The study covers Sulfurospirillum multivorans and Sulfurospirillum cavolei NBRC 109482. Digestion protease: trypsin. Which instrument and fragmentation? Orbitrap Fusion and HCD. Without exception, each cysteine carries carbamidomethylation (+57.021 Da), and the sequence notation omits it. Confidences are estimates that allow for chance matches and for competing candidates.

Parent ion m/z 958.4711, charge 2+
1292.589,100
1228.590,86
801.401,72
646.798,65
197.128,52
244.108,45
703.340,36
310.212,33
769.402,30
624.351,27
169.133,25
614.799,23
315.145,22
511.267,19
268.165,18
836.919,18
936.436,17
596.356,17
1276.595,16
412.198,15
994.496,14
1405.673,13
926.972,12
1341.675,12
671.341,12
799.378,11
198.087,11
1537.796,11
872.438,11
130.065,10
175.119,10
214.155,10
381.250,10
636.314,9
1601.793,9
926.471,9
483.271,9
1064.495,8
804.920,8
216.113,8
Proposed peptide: GWAPVLPMQHYSM[Oxidation]GGIR
Confidence in the match: almost certain, 99%
Elemental formula: C86H130N24O22S2
Calculated mass: 1914.9233 Da
Share of listed intensity explained: 94%
Bond coverage: 10 of 16
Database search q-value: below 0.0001
Source protein: Fumarate reductase flavoprotein subunit (frdA, A0AA86AJI6)
Residues: 364-380
Taxon: Sulfurospirillum multivorans
Precursor neutral mass: 1914.928 Da
Annotated peaks:
internal-PV-CO: 169.133
y1: 175.119
internal-PV: 197.128
a2: 216.113
b2: 244.108
internal-APV: 268.165
internal-PVL: 310.212
b3: 315.145
internal-APVL: 381.250
b4: 412.198
a5: 483.271
b5: 511.267
a6: 596.356
y11-CH4SO^2: 614.799
b6: 624.351
y6: 636.314
y11^2: 646.798
y12-CH4SO^2: 671.341
y12^2: 703.340
y14-CH4SO^2: 769.402
y7: 799.378
y14^2: 801.401
y15-CH4SO^2: 804.920
y15^2: 836.919
y8-CH4SO: 872.438
parent-CH4SO^2: 926.471
parent-CH4SO^2+i: 926.972
y8: 936.436
y9: 1064.495
y11-CH4SO: 1228.590
y11: 1292.589
y12-CH4SO: 1341.675
y12: 1405.673
y14-CH4SO: 1537.796
y14: 1601.793